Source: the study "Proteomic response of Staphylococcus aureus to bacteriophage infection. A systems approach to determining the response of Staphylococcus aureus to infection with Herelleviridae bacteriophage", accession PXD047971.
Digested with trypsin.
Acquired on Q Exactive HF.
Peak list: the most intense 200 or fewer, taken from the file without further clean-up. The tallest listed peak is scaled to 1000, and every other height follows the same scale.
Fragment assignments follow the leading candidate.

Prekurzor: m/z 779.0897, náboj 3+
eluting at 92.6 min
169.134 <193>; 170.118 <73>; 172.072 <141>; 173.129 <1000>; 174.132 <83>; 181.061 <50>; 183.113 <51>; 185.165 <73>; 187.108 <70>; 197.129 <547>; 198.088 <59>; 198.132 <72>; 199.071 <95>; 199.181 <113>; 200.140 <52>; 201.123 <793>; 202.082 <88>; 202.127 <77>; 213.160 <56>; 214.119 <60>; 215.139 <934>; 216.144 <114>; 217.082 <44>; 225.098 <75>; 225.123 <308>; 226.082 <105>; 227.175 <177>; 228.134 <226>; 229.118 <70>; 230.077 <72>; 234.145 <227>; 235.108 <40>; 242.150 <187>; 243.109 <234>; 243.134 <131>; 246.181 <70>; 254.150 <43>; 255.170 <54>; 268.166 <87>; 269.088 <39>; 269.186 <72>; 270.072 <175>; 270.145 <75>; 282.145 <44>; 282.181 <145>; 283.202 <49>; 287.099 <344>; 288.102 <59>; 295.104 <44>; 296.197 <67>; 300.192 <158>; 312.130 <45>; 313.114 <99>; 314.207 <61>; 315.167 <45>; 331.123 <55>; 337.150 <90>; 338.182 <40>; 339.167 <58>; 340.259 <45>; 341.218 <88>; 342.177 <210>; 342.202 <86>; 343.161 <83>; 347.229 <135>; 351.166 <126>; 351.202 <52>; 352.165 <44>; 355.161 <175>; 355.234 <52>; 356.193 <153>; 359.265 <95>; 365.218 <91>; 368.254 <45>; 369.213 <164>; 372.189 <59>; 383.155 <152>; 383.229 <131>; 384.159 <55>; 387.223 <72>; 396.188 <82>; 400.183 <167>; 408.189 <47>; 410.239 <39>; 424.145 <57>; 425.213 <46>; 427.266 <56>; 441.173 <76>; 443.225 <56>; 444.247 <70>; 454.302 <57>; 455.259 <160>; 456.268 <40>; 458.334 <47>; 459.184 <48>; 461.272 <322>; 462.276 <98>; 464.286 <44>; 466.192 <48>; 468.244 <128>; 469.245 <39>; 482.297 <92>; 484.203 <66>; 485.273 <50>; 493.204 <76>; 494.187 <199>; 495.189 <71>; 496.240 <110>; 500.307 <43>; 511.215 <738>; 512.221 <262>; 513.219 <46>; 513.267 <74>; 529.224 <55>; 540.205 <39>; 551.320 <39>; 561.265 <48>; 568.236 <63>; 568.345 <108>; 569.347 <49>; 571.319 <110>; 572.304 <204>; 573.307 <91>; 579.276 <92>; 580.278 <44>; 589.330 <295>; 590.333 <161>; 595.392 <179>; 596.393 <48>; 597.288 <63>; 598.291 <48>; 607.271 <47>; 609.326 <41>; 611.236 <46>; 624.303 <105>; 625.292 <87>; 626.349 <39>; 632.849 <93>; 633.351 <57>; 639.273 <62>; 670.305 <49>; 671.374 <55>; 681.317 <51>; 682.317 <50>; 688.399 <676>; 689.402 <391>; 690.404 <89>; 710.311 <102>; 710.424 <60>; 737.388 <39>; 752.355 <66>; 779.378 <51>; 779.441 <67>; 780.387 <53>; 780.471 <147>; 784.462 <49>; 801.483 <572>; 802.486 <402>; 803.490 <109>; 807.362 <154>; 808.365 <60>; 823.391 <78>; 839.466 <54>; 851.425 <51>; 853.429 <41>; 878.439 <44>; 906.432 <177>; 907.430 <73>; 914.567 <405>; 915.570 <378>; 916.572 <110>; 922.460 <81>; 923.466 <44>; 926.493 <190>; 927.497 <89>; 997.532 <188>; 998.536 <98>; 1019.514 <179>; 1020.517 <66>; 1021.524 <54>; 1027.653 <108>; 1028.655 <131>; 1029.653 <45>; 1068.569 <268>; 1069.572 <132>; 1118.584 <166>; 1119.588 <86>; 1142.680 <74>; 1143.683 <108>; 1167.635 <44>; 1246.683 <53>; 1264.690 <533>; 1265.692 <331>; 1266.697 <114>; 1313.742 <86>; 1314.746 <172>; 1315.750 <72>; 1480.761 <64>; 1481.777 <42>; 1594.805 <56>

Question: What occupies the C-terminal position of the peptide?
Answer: Lysine, i.e. K.

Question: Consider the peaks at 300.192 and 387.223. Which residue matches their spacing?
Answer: Gap of 87.031 observed, consistent with residue mass 87.032 for serine (S).

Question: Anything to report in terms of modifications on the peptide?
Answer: No modifications to list.

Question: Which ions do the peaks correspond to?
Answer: 173.13 a2 | 174.13 a2 iso1 | 183.11 b2-H2O | 201.12 b2 | 202.13 b2 iso1 | 242.15 internal-VAA | 246.18 y2 | 268.17 internal-PVA | 282.18 b3-H2O | 296.20 internal-SLL-H2O | 300.19 b3 | 313.11 internal-NSE-H2O | 314.21 internal-SLL | 331.12 internal-NSE | 355.23 internal-LLQ | 356.19 internal-LQN | 359.27 y3 | 369.21 b4-H2O | 387.22 b4 | 443.23 internal-LQNS | 458.33 y4 | 459.18 internal-QNSE | 482.30 b5-H2O | 500.31 b5 | 595.39 y5 | 596.39 y5 iso1 | 632.85 y12++ | 633.35 y12++ iso1 | 710.42 y6 | 839.47 y7 | 853.43 y16-NH3++ | 926.49 y8 | 927.50 y8 iso1 | 997.53 y9 | 998.54 y9 iso1 | 1068.57 y10 | 1069.57 y10 iso1 | 1167.64 y11 | 1246.68 y12-H2O | 1264.69 y12 | 1265.69 y12 iso1 | 1266.70 y12 iso2 | 1480.76 y14 | 1594.81 y15

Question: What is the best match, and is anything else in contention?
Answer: SLVSLLQNSEPVAASEDHVLVK, high
Further peaks fit a co-eluting peptide: EIGNDLLIVQNLSK (2+, m/z 778.44): 234.15 y2 | 243.13 b2 | 347.23 y3 | 461.27 y4 | 529.22 b5 | 589.33 y5 | 688.40 y6 | 801.48 y7 | 914.57 y8 | 1027.65 y9 | 1142.68 y10 | 1313.74 y12